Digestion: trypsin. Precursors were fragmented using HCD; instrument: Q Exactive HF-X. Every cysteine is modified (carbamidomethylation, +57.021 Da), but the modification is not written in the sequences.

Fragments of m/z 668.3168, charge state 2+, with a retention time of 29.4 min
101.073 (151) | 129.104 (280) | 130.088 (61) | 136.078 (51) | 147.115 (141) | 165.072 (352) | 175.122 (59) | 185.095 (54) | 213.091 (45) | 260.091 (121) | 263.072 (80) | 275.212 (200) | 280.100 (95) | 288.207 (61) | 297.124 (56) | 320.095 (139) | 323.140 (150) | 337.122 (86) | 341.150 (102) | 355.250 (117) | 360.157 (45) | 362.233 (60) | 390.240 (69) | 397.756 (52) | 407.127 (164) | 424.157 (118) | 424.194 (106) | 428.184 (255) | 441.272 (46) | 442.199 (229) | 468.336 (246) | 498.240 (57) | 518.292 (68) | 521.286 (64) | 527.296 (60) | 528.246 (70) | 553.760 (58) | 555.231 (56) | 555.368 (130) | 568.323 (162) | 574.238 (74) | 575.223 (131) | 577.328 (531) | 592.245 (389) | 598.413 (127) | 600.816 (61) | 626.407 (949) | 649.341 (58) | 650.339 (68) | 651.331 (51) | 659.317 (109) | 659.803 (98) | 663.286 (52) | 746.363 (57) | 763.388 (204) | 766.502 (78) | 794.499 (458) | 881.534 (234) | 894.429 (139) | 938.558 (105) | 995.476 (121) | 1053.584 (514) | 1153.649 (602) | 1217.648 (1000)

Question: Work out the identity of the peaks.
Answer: y1 (147.115) | y2 (275.212) | y3 (390.240) | y4 (521.286) | y5 (649.341) | y6 (763.388) | y7 (894.429) | y8 (995.476) | y8^2+ (498.240) | b2 (213.091) | b3 (341.150) | b4 (442.199) | y1-18 (129.104) | y1-17 (130.088) | y6-17 (746.363) | y9-17^2+ (553.760) | b3-18 (323.140) | b5-18 (555.231) | a2 (185.095) | p-17^2+ (659.803) | imm. Q (101.073)

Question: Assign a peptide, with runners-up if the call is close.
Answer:
* [Gln->pyro-Glu]-QTQTMNQMDKK | 99%

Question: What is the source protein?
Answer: GTP diphosphokinase (CKN69_09615, A0A2R8A0M7, Carnobacterium divergens), residues 564 to 574; number of other genes with the same peptide: 1.